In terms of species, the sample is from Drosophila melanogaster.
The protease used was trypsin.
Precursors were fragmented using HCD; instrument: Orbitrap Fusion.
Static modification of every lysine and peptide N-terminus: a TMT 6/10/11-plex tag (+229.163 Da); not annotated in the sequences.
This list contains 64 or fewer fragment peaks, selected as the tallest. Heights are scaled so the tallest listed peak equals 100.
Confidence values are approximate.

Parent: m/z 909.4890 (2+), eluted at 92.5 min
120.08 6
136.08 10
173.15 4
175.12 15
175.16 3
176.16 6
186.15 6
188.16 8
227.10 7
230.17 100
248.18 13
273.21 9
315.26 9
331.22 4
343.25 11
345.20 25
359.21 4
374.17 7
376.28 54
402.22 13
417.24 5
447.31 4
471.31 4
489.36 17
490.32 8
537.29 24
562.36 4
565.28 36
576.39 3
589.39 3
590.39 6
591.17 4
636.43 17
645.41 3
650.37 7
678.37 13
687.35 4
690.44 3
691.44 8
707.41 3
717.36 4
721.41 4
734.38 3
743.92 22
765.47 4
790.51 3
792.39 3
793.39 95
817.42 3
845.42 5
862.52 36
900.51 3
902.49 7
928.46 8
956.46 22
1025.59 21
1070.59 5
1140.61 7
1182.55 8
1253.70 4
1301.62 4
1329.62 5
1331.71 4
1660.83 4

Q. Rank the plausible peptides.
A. DGYIDYPEFIK - 99%

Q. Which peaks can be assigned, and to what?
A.
| m/z | ion |
|---|---|
| 230.17 | whole tag |
| 793.39 | b5+ |
| 376.28 | y1+ |
| 565.28 | b3+ |
| 862.52 | y5+ |
| 345.20 | b1+ |
| 537.29 | a3+ |
| 956.46 | b6+ |
| 1025.59 | y6+ |
| 636.43 | y3+ |
| 489.36 | y2+ |
| 678.37 | b4+ |
| 402.22 | b2+ |
| 136.08 | Imm-Y |
| 928.46 | a6+ |
| 1182.55 | b8+ |
| 650.37 | a4+ |
| 227.10 | int. PE |
| 1140.61 | y7+ |
| 374.17 | int. PEF |
| 120.08 | Imm-F |
| 1329.62 | b9+ |
| 1301.62 | a9+ |
| 765.47 | y4+ |
| 1253.70 | y8+ |

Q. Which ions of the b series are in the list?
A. b1, b2, b3, b4, b5, b6, b8 and b9.

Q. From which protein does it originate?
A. Uncharacterized protein, isoform A (Dmel\CG17271, Q9VDI5), residues 239 to 249; it is shared, with other genes numbering 1.

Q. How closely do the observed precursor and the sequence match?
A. That is an error of -1.0 ppm, since the calculated m/z is 909.4899.

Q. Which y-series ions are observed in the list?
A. y1, y2, y3, y4, y5, y6, y7 and y8.